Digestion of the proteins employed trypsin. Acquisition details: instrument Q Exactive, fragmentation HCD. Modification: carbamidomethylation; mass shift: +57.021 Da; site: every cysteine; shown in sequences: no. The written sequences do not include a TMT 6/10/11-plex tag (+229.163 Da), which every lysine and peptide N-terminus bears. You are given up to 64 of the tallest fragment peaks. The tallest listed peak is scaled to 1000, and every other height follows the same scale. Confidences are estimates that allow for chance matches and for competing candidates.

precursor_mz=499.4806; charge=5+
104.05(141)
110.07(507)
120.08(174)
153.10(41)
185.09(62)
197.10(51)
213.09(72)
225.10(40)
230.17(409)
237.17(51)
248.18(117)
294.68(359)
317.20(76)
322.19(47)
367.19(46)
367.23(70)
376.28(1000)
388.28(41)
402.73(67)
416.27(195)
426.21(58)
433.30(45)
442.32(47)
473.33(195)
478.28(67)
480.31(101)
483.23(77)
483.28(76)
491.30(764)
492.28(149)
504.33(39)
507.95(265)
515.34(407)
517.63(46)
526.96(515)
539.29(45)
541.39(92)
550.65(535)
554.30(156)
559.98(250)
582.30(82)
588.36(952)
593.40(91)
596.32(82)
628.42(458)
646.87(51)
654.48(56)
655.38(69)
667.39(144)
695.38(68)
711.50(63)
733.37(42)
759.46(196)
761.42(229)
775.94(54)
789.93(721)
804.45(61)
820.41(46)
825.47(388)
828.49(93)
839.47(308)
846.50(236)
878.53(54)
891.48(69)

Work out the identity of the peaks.
376.28 = y1, 588.36 = y3, 491.30 = y2, 789.93 = b13^2, 526.96 = b13^3, 110.07 = imm(H), 628.42 = b4, 230.17 = tag ion, 515.34 = b3, 294.68 = y3^2, 839.47 = b14^2, 507.95 = b12^3, 559.98 = b14^3, 846.50 = b6, 761.42 = b12^2, 759.46 = b5, 416.27 = b2, 492.28 = b7^2, 104.05 = imm(M), 828.49 = b6-18, 317.20 = b1, 483.28 = b7-18^2, 213.09 = int. PD, 655.38 = b10^2, 185.09 = int. PD-28, 426.21 = int. GRPD, 646.87 = b10-17^2, 197.10 = int. SH-28, 388.28 = a2, 225.10 = int. SH

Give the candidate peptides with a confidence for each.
{"SVVLMSHLGRPDGVPMPDK": 0.99}

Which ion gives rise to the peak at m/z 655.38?
m/z 655.38 is due to b10^2, that is, the first 10 residues (SVVLMSHLGR), charge 2+.

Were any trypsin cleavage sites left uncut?
No missed sites.